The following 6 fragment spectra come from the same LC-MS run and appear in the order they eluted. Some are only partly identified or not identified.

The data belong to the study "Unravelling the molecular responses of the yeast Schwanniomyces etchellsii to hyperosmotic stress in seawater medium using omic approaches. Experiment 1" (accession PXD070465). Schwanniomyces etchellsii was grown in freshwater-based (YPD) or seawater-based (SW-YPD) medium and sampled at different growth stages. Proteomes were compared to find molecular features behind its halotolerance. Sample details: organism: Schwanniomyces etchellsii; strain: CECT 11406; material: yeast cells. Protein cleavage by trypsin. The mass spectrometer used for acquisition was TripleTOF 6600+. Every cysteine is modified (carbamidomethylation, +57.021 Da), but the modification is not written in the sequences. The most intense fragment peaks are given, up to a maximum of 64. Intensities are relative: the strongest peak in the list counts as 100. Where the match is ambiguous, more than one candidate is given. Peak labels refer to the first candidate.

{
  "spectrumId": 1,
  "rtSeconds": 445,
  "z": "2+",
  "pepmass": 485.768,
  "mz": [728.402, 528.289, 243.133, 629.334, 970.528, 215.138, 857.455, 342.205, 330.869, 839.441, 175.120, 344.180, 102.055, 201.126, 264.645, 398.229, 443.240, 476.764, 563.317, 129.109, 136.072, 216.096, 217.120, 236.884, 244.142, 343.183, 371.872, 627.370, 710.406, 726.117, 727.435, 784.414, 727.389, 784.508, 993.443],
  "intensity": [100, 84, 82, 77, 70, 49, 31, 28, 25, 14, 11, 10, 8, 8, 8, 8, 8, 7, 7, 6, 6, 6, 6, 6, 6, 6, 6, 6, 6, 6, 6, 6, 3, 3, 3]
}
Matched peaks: 175.120 y1 | 528.289 y4 | 264.645 y4^2 | 629.334 y5 | 728.402 y6 | 857.455 y7 | 243.133 b2 | 342.205 b3 | 710.406 y6-18 | 839.441 y7-18 | 215.138 a2 | 476.764 p-18^2 | 970.528 p | 102.055 immonium E
Rank 1: IEVTPQQR, 99%

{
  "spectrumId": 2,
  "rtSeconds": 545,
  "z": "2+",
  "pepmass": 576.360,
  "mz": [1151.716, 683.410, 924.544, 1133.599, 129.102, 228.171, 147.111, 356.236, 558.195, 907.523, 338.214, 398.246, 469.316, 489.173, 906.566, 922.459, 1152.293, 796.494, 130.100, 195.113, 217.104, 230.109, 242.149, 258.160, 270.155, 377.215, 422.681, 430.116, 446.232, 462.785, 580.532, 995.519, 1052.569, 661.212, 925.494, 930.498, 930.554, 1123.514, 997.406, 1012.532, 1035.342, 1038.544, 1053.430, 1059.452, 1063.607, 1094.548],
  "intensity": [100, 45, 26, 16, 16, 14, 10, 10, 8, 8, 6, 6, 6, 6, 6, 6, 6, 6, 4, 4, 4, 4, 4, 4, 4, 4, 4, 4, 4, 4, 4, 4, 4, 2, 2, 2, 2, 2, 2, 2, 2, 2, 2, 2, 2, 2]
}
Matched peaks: 147.111 y1 | 683.410 y6 | 796.494 y7 | 924.544 y8 | 462.785 y8^2 | 228.171 b2 | 356.236 b3 | 469.316 b4 | 129.102 y1-18 | 907.523 y8-17 | 338.214 b3-18 | 1151.716 p
Rank 1: VKQLPPLTQK, 90%

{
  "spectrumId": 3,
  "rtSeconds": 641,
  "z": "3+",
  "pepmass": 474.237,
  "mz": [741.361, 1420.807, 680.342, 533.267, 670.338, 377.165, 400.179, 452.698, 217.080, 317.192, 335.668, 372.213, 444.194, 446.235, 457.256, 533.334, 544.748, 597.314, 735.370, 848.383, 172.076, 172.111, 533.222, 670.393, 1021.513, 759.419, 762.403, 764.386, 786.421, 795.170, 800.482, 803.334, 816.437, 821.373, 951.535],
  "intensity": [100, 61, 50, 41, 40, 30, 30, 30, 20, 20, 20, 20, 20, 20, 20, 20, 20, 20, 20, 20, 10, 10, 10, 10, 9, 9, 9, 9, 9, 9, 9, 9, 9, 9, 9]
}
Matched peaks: 317.192 y3 | 446.235 y4 | 533.267 y5 | 680.342 y6 | 335.668 b6^2 | 741.361 b7 | 400.179 internal GVNE
Rank 1: NRGVNEAFSEAAR, 90%

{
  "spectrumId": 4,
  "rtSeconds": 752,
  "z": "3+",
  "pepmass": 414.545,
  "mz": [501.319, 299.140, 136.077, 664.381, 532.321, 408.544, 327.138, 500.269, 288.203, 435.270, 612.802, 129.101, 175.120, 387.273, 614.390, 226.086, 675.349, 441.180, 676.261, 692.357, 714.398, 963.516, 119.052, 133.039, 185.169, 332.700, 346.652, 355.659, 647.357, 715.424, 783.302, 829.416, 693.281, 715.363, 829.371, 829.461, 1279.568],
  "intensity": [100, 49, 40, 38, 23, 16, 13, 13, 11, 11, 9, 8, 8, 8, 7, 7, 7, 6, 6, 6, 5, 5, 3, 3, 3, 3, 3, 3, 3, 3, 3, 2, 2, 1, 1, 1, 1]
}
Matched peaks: 175.120 y1 | 288.203 y2 | 435.270 y3 | 532.321 y4 | 692.357 y5 | 829.416 y6 | 500.269 y8^2 | 355.659 b6^2 | 226.086 b2-17 | 693.281 b6-17 | 346.652 b6-18^2 | 408.544 p-18^3
Rank 1: QNAVHCPFLR, 99%

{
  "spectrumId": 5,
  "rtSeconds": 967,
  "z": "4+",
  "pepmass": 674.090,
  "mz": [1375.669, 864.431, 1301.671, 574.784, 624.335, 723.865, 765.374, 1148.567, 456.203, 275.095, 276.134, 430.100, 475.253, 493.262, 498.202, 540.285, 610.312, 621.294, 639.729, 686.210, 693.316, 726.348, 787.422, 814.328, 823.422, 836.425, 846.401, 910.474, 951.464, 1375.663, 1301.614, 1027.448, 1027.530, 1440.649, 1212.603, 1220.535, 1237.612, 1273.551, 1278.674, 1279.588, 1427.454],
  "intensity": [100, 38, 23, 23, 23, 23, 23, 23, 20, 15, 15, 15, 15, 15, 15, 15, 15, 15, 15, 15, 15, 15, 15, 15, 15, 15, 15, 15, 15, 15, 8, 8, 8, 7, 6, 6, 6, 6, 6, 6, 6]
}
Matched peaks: 823.422 y8 | 951.464 y9 | 1375.669 y13 | 723.865 y14^2 | 864.431 b9 | 1148.567 b12 | 574.784 b12^2 | 846.401 b9-18 | 1301.671 b14-17 | 836.425 a9
Rank 1: LAHAADEGVLGNVAPPTEQPVSGNHGR, 60%; alternatively none of these, 40%

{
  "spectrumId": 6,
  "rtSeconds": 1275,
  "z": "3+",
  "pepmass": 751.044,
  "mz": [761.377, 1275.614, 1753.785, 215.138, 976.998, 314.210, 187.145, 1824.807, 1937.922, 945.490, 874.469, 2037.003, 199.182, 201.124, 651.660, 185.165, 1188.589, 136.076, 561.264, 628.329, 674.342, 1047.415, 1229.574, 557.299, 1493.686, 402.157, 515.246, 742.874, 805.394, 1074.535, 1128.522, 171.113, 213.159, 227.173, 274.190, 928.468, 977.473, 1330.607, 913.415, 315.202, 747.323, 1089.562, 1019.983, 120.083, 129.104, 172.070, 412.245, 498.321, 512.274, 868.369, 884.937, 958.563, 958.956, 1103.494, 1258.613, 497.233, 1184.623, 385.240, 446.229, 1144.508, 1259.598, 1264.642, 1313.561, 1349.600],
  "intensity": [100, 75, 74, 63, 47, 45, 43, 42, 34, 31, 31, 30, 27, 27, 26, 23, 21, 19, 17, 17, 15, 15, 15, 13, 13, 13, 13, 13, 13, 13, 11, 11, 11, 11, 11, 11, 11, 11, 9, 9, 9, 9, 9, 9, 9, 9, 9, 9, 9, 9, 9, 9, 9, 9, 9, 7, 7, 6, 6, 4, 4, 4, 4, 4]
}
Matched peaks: 1128.522 y9 | 1229.574 y10 | 1330.607 y11 | 1493.686 y12 | 1753.785 y14 | 1824.807 y15 | 1937.922 y16 | 2037.003 y17 | 215.138 b2 | 314.210 b3 | 498.321 b5 | 129.104 y1-18 | 1313.561 y11-17 | 187.145 a2 | 136.076 immonium Y
Rank 1: TLVIAPYYTTHEQLSEEEK, 90%
Likely co-fragmented peptide: LISNEAISLDGDVR, 2+, precursor 751.40. Ions: 274.190 y2 | 557.299 b5 | 561.264 y5 | 628.329 b6 | 874.469 y8 | 1188.589 y11